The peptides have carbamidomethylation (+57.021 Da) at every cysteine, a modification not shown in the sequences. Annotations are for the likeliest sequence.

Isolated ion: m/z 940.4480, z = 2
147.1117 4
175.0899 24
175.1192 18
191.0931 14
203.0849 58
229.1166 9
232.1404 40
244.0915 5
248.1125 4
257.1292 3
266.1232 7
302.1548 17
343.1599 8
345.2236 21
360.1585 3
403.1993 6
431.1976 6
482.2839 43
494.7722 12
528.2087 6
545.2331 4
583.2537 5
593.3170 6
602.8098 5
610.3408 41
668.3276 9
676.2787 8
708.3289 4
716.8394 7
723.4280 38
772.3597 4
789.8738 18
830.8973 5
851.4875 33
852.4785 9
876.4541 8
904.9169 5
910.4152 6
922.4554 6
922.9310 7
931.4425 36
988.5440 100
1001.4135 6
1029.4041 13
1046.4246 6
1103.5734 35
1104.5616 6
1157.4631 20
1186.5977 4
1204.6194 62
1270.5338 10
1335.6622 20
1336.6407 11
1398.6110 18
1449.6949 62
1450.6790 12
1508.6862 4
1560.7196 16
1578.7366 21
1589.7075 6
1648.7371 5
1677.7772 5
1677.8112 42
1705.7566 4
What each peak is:
ion	m/z
a2+	175.0899
y1+	175.1192
b2+	203.0849
VE internal	229.1166
y2+	232.1404
EN internal	244.0915
HQ internal	266.1232
b3+	302.1548
VEN internal	343.1599
y3+	345.2236
MVE internal	360.1585
a4+	403.1993
b4+	431.1976
y4+	482.2839
y8++	494.7722
b5-NH3+	528.2087
b5+	545.2331
y5-NH3+	593.3170
y10++	602.8098
y5+	610.3408
y11++	668.3276
b6+	676.2787
y12-NH3++	716.8394
y6+	723.4280
y13++	789.8738
y14-NH3++	830.8973
y7+	851.4875
y15++	904.9169
parent-H2O++	931.4425
y8+	988.5440
a9+	1001.4135
b9+	1029.4041
y9+	1103.5734
b10+	1157.4631
y10-H2O+	1186.5977
y10+	1204.6194
b11+	1270.5338
y11+	1335.6622
b12+	1398.6110
y12+	1449.6949
y13-H2O+	1560.7196
y13+	1578.7366
b14+	1648.7371
a15+	1677.7772
y14+	1677.8112
b15+	1705.7566
Possible sequences:
#1 AMVENMTDHQIQHLGR, 99%
Chemical formula: C77H126N26O25S2; Theoretical neutral mass: 1878.8829 Da; Mass error: -0.8 ppm; Bonds covered: 15 of 15; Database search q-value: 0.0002; From protein: Pyruvate dehydrogenase E1 component (aceE1, A0ABY3Z6V9); Order not fixed by the main ion series: none

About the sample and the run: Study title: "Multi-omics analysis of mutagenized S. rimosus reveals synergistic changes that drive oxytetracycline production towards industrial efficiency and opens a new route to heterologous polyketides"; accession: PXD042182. Species of origin: Streptomyces rimosus subsp. rimosus. Conditions of this sample: material: cells. For digestion, trypsin was used. The spectra were recorded on Q Exactive HF. Fragment m/z values are singly charged equivalents where a charge could be assigned, and as recorded otherwise.